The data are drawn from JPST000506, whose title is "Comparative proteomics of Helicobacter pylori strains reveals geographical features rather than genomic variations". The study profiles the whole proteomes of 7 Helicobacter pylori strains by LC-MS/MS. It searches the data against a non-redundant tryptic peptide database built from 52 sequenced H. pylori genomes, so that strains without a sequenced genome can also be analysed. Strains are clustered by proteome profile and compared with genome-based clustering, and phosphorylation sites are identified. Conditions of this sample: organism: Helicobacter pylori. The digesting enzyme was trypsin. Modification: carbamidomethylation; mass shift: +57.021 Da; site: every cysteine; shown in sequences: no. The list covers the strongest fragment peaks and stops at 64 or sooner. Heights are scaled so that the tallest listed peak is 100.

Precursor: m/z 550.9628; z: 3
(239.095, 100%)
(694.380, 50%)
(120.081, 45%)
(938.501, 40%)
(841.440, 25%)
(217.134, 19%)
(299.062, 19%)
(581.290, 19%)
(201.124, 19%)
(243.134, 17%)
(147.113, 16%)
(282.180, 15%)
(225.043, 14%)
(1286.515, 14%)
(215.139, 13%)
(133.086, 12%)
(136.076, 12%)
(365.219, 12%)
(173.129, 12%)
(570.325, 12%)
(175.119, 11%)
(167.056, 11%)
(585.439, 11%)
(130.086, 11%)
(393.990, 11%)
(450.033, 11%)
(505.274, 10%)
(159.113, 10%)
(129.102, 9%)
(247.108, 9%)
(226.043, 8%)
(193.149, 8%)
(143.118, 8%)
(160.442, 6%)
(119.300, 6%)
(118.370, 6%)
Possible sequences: {"VSLEVNAPFLTDAFK": 0.99}
Calculated mass: 1649.8665 Da
Explained intensity: 51%
Bond coverage: 7 of 14
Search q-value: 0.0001
Neutral mass: 1649.867 Da
Stretches of unproven order: V1-N6, T11-D12, A13-F14
Fragment assignments:
120.081  imm F
129.102  y(1)-H2O
130.086  y(1)-NH3
147.113  y(1)
159.113  a(2)
173.129  internal SL-CO
201.124  internal SL
215.139  internal LT
243.134  internal LE
282.180  b(3)-H2O
365.219  y(3)
505.274  y(9) 2+
581.290  y(5)
694.380  y(6)
841.440  y(7)
938.501  y(8)